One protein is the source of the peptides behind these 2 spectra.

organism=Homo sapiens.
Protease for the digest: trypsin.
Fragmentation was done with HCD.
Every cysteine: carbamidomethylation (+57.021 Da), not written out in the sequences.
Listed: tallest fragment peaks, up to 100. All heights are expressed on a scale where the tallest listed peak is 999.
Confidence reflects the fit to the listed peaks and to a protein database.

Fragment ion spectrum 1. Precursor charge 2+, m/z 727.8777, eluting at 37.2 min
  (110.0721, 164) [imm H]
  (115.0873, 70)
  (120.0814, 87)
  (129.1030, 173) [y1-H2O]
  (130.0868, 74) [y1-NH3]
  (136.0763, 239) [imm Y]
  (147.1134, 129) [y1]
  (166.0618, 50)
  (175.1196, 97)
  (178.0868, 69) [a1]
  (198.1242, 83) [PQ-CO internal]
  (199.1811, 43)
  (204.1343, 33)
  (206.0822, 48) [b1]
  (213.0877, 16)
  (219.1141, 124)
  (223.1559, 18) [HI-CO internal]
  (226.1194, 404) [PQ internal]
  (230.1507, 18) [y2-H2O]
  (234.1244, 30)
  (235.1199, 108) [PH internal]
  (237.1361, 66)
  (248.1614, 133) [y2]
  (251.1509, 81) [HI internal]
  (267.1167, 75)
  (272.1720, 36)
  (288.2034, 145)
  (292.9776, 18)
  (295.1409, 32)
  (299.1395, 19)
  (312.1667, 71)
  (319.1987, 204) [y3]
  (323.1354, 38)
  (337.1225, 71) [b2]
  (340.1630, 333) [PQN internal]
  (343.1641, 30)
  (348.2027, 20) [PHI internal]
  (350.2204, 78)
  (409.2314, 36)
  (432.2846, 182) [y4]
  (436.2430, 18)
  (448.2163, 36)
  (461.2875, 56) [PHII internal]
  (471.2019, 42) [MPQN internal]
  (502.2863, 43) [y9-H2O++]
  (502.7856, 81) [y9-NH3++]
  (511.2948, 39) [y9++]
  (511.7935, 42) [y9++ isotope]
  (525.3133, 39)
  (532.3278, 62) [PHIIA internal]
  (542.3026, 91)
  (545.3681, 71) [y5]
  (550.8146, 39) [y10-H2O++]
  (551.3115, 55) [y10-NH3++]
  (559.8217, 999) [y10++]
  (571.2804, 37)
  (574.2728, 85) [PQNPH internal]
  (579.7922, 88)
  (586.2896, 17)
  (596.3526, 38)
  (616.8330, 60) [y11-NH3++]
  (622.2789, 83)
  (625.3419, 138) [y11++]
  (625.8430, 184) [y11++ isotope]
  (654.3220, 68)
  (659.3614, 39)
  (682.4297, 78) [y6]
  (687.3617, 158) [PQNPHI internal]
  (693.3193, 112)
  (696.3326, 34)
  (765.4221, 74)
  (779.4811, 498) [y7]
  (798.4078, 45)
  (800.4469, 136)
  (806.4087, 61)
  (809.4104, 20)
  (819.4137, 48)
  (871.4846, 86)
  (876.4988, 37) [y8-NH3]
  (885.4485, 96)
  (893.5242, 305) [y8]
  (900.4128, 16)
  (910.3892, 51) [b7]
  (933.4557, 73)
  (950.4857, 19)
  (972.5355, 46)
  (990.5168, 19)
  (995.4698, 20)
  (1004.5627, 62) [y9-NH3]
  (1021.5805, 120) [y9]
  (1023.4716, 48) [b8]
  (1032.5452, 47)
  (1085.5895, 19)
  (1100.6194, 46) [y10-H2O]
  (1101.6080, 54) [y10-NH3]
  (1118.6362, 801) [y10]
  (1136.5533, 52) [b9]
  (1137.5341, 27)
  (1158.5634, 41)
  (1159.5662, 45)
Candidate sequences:
* (+42.01)-YMPQNPHIIATK: very high

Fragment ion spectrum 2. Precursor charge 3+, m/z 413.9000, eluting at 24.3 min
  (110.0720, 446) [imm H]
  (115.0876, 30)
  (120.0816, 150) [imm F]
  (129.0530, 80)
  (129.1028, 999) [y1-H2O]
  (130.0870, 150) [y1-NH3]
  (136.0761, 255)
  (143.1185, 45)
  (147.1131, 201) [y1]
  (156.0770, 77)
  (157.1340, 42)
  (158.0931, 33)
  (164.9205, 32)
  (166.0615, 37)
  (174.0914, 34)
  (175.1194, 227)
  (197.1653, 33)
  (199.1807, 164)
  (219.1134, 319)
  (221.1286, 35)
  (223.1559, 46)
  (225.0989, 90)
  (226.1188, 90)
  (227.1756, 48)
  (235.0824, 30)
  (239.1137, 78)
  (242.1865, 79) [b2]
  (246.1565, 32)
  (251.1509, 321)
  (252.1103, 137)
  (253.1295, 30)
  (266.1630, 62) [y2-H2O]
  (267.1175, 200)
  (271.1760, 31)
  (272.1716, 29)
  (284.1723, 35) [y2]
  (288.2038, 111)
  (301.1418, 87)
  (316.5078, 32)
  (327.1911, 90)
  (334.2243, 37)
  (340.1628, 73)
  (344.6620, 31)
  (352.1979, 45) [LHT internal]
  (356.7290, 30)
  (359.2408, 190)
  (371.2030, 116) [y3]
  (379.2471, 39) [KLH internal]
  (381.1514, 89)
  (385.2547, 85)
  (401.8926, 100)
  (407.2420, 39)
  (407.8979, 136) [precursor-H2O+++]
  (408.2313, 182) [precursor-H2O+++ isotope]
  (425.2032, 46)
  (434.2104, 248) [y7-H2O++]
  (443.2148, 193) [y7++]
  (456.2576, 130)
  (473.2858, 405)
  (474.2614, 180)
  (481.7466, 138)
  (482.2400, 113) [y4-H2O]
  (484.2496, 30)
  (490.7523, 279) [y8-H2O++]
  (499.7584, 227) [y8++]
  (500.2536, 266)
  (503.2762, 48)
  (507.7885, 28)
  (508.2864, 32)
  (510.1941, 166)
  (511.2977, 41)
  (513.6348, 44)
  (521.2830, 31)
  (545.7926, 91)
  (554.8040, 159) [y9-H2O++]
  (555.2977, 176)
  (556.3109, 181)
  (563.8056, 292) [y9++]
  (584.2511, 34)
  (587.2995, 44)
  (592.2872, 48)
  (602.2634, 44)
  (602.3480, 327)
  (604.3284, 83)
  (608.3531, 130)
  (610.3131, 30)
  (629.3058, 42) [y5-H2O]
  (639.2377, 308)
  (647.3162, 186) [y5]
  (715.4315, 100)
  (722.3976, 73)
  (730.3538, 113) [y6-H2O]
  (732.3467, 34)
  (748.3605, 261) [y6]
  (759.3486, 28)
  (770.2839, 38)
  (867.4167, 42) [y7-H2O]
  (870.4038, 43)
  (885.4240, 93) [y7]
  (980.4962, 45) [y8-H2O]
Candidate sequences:
* LKLHTFESHK: very high

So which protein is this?
Histone-binding protein RBBP7 (RBBP7, Q16576).

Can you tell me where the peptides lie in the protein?
YMPQNPHIIATK (131-142), LKLHTFESHK (307-316).

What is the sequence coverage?
Coverage by residue: 22 of 425 (5%).